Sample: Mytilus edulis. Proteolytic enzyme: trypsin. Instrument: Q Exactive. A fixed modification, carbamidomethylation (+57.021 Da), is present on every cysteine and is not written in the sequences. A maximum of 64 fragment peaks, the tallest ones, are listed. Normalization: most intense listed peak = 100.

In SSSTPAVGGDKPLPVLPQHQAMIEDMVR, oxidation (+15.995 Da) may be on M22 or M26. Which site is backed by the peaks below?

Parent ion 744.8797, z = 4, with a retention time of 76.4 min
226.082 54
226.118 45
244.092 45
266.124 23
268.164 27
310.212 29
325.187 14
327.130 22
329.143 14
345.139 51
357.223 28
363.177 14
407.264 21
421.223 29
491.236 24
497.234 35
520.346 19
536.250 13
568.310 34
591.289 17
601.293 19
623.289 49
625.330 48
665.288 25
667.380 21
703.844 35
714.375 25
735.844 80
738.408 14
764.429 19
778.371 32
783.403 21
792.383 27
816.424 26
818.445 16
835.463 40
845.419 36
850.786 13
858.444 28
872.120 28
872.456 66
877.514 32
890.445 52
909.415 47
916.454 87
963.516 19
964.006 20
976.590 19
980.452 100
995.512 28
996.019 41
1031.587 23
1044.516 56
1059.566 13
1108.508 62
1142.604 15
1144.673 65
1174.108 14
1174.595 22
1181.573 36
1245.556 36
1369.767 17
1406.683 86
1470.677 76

The modified residue is M26: SSSTPAVGGDKPLPVLPQHQAMIEDM[Oxidation]VR. There is a fit between y3 at 421.223, y5 at 665.288 and y6 at 778.371 and M26, and none between y3 at 421.223, y5 at 665.288 and y6 at 778.371 and M22.

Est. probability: 99%
Identified fragments:
b3-H2O	244.092
int PAV	268.164
int LPV	310.212
int PAVG	325.187
int VGGD	329.143
b4-H2O	345.139
y3-CH4SO	357.223
int PQH	363.177
int PLPV	407.264
y3	421.223
int PQHQ	491.236
int PAVGGD	497.234
int PLPVL	520.346
y4	536.250
y10-CH4SO²⁺	591.289
y5-CH4SO	601.293
y10²⁺	623.289
y5	665.288
y12-CH4SO²⁺	703.844
y6-CH4SO	714.375
y12²⁺	735.844
y6	778.371
y13²⁺	792.383
y7-CH4SO	845.419
y15-CH4SO²⁺	858.444
y24³⁺	872.120
y24³⁺ iso1	872.456
y15²⁺	890.445
y7	909.415
y8-CH4SO	916.454
y17-CH4SO²⁺	963.516
y8	980.452
y17²⁺	995.512
y17²⁺ iso1	996.019
y9-CH4SO	1044.516
y18²⁺	1059.566
y9	1108.508
y21²⁺	1174.108
y10-CH4SO	1181.573
y10	1245.556
y12-CH4SO	1406.683
y12	1470.677